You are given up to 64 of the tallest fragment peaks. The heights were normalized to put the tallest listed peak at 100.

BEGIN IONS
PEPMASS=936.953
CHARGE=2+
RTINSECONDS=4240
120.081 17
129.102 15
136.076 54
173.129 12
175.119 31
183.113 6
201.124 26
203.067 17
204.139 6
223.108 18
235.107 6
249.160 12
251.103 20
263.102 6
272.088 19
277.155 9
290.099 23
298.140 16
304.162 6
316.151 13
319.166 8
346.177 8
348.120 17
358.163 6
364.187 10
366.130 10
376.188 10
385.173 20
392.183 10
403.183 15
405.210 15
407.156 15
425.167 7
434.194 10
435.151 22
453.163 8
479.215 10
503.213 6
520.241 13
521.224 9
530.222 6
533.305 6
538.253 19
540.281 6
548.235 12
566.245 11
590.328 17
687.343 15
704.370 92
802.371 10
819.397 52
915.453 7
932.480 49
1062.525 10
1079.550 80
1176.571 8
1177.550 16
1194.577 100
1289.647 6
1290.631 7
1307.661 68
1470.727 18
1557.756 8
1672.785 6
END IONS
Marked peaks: 1194.577 [y10]; 704.370 [y6]; 1079.550 [y9]; 1307.661 [y11]; 136.076 [immonium Y]; 819.397 [y7]; 932.480 [y8]; 175.119 [y1]; 201.124 [b2]; 290.099 [int(SDS)]; 251.103 [int(SY)]; 385.173 [b4-H2O]; 272.088 [int(SDS-H2O)]; 538.253 [a5]; 223.108 [int(SY-CO)]; 1470.727 [y12]; 348.120 [int(DSY-H2O)]; 203.067 [int(SD)]; 590.328 [y5]; 120.081 [immonium F]; 298.140 [b3-H2O]; 1177.550 [y10-NH3]; 687.343 [y6-NH3]; 403.183 [b4]; 405.210 [y3]; 316.151 [b3]; 173.129 [a2]; 548.235 [b5-H2O]; 249.160 [int(YL-CO)]; 566.245 [b5]; 802.371 [y7-NH3]; 364.187 [int(SYL)]; 366.130 [int(DSY)]; 376.188 [int(LDF)]; 479.215 [int(DSYL)]; 392.183 [int(YLD)]; 1062.525 [y9-NH3]; 277.155 [int(YL)]; 453.163 [int(SDSY)]; 1557.756 [y13]; 346.177 [int(SYL-H2O)]; 1176.571 [y10-H2O]; 1290.631 [y11-NH3]; 915.453 [y8-NH3]; 304.162 [y2]; 540.281 [y9++]; 1289.647 [y11-H2O]; 533.305 [y4]; 235.107 [int(DF-CO)]; 263.102 [int(DF)]; 1672.785 [y14]; 183.113 [b2-H2O]
Call: LSDSYLDFLDNGKTER (confidence 99%)
Chemical formula: C81H125N21O30; Calculated monoisotopic mass: 1871.8901 Da; Backbone bonds with an ion: 14 of 15; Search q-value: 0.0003; Taxon: Treponema denticola; Precursor neutral mass: 1871.891 Da

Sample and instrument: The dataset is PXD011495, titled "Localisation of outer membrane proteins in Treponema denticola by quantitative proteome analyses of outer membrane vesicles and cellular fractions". The sample was sourced from Treponema denticola ATCC 35405. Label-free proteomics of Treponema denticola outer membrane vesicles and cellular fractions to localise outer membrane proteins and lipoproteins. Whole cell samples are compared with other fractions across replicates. Sample conditions: strain: ATCC 35405. Protease: trypsin. Spectra were recorded on Q Exactive using HCD fragmentation.